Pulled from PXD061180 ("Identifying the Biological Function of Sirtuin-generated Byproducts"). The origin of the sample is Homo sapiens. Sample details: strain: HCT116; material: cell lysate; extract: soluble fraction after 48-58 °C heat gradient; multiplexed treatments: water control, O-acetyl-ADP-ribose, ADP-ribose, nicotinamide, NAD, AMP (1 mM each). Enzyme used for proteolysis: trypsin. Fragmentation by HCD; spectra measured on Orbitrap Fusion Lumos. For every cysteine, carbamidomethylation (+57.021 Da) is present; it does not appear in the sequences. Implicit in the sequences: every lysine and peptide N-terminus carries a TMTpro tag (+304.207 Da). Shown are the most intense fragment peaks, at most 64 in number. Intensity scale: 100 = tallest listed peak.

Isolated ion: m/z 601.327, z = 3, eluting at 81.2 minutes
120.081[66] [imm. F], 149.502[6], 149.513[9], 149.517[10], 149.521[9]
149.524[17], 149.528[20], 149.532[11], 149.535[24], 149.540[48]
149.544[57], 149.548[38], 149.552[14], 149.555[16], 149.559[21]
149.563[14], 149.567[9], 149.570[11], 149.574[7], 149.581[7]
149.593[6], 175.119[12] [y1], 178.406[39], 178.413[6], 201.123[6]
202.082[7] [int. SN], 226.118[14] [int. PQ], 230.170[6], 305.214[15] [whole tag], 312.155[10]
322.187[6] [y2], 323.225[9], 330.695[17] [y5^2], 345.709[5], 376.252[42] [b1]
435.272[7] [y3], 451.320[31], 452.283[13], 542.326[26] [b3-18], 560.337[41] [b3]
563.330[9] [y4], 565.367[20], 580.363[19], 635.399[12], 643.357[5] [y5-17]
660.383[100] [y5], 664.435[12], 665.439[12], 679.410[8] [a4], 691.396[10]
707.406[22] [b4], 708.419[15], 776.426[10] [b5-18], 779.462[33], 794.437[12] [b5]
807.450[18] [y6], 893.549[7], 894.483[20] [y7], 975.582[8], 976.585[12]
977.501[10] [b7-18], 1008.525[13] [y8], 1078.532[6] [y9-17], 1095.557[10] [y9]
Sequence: APSFSNSFPQIFR
Est. probability: 90%
PTMs: only the fixed ones
Chemical formula: C78[13C]7H125N19[15N]2O22
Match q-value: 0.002
Organism: Homo sapiens
Neutral mass: 1800.959 Da
Termini: one end was not made by the enzyme
Residues whose order the peaks leave open: P2-S3